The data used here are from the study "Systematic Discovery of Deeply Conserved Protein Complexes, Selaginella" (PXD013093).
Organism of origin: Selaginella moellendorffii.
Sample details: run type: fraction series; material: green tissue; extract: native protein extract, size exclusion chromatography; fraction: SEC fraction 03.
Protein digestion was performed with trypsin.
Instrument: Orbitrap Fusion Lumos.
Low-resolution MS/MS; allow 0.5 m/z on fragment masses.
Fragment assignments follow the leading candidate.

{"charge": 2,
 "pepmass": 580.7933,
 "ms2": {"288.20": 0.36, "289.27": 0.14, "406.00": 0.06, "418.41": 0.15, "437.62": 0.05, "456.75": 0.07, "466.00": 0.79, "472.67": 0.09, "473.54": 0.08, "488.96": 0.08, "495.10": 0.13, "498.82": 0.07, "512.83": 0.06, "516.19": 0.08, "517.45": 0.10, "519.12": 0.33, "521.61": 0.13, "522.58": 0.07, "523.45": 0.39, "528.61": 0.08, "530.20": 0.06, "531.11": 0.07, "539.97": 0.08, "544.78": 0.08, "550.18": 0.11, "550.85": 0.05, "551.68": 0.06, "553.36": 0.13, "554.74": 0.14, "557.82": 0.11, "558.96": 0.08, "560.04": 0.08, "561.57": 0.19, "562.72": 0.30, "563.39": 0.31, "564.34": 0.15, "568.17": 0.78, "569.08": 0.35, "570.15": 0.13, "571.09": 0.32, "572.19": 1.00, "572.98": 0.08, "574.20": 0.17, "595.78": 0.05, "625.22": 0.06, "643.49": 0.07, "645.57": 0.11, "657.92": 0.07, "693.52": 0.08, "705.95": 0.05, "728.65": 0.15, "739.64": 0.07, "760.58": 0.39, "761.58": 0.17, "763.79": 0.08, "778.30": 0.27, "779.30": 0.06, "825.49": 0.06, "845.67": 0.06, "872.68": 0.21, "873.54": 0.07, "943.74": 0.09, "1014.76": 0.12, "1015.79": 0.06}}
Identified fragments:
y5	517.45
y6 +K	645.57
y7 +D	760.58
y9++ +GI	466.00
y10++ +D	523.45
b3 +DDG	288.20
b5 +ID	516.19
b8 +KLD	872.68
b9 +A	943.74
b10 +A	1014.76
prec-H2O++	572.19
y7 isotope	761.58
b10 isotope	1015.79
Hits: {"DDGIDKLDAAK": 0.99}
Formula: C48H81N13O20
Theoretical neutral mass: 1159.5721 Da
Bonds covered: 9 of 10
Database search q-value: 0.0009
Neutral mass: 1159.572 Da